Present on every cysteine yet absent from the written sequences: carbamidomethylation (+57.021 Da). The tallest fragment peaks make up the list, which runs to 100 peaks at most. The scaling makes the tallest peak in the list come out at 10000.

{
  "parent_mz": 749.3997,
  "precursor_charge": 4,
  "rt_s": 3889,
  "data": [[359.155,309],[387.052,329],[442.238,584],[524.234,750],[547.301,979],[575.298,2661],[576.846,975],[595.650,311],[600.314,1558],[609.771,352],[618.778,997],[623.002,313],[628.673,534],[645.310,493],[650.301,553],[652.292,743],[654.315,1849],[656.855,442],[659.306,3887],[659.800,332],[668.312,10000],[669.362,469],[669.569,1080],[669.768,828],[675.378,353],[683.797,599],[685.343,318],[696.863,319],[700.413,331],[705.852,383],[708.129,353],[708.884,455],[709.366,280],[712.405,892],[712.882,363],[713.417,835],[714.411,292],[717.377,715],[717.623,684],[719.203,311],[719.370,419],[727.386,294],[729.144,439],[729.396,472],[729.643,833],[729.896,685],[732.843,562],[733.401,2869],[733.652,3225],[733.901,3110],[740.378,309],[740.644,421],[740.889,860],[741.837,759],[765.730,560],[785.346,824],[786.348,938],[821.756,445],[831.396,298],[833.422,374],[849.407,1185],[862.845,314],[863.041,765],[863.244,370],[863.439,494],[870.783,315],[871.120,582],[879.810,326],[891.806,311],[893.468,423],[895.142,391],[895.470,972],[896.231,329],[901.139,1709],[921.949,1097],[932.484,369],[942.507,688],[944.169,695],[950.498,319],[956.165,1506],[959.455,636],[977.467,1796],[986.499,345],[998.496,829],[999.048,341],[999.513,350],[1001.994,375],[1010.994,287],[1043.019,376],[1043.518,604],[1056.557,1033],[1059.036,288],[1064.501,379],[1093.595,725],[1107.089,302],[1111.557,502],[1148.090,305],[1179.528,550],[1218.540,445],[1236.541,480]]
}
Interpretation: KAGKFPAPINKNLEEM[Oxidation]VLDTKCSIKF
ID confidence: 0.99
Mods: oxidation on M16; Calculated monoisotopic mass: 2993.5718 Da; Mass error: -0.7 ppm; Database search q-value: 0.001; Precursor neutral mass: 2993.570 Da; Order taken from the database: G3-K4, P6-A7, P8-I9, N10-K11, N12-M16, K21-S23, K25-F26
Explained peaks:
442.238,y_7^2
576.846,b_11^2
595.650,b_16^3
628.673,b_17^3
700.413,b_7
717.377,y_25^4
717.623,y_25^4 M+1
733.401,precursor-64^4
733.652,precursor-64^4 M+1
733.901,precursor-64^4 M+2
765.730,y_19^3
821.756,y_21^3
863.439,b_23^3
870.783,y_22^3
871.120,y_22^3 M+1
901.139,b_24^3
921.949,y_15^2
932.484,y_24^3
942.507,b_17^2
956.165,y_25^3
998.496,y_8
999.048,b_18^2
1043.019,y_17^2
1043.518,y_17^2 M+1
1056.557,b_19^2
1107.089,b_20^2
1148.090,y_19^2

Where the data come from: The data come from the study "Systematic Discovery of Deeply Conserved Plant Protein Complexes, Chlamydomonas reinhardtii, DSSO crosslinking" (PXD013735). Taxonomy: Chlamydomonas reinhardtii. The sample: run type: fraction series; strain: UTEX 90; material: whole-cell native extract; treatment: DSSO crosslinking (0.5 mM, 1 hour); extract: size exclusion chromatography fraction of native extract; fraction: SEC fraction 6. Digestion of the proteins employed chymotrypsin. Tandem mass spectra were obtained on Orbitrap Fusion Lumos by means of CID fragmentation.